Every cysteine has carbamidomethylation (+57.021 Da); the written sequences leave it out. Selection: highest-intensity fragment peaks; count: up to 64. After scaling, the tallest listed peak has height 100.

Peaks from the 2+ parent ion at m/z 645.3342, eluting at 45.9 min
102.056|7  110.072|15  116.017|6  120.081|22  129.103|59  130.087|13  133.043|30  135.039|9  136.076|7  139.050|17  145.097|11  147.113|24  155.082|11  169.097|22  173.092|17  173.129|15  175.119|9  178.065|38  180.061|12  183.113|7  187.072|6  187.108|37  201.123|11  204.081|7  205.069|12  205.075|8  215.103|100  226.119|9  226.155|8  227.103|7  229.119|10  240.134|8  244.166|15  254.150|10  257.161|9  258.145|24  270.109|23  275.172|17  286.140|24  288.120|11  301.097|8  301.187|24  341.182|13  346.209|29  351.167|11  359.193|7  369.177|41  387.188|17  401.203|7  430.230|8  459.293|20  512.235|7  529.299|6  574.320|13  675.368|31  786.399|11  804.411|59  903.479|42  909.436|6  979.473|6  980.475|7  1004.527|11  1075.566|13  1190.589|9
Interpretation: VDATVETDLAQK [high, 99%]
Mods: none
Molecular formula: C54H92N14O22
Monoisotopic mass: 1288.6511 Da
Precursor mass error: +2.2 ppm
Bond coverage: 11 of 11
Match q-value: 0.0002
Residues whose order the peaks leave open: none
Fragment assignments: 147.11: y1, 275.17: y2, 346.21: y3, 459.29: y4, 574.32: y5, 675.37: y6, 804.41: y7, 903.48: y8, 1004.53: y9, 1075.57: y10, 1190.59: y11, 215.10: b2, 286.14: b3, 387.19: b4, 129.10: y1-H2O, 130.09: y1-NH3, 257.16: y2-H2O, 786.40: y7-H2O, 369.18: b4-H2O, 187.11: a2, 258.15: a3, 359.19: a4, 145.10: AT-CO internal, 155.08: AT-H2O internal, 173.09: AT internal, 173.13: TV-CO internal, 183.11: TV-H2O internal, 187.07: DA internal, 201.12: TV internal, 229.12: VE internal, 270.11: DAT-H2O internal, 288.12: DAT internal, 401.20: ATVE internal, 102.06: imm(E)

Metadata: Peptides were produced with trypsin as the protease. Instrument for these spectra: Q Exactive.